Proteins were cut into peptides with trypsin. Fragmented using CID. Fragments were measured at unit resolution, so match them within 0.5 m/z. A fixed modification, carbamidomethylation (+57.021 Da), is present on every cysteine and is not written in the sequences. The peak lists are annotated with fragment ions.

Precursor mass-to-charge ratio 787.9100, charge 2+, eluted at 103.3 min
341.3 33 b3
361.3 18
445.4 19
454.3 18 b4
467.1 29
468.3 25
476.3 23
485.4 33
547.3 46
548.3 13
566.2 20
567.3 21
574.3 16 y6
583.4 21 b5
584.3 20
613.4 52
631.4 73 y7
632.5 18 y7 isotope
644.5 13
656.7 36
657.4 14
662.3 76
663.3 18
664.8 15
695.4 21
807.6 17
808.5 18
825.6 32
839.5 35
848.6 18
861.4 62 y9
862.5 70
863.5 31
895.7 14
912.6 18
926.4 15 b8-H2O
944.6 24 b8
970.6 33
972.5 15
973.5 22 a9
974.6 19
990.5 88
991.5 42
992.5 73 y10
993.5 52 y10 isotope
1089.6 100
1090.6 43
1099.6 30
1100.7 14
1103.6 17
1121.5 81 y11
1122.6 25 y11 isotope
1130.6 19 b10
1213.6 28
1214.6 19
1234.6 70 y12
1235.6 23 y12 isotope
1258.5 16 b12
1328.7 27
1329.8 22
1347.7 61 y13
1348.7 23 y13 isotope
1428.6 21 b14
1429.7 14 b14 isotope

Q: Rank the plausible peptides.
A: VQIIEMTEGEGAGIK, firm, 99%

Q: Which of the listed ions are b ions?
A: b3, b4, b5, b8, b10, b12 and b14.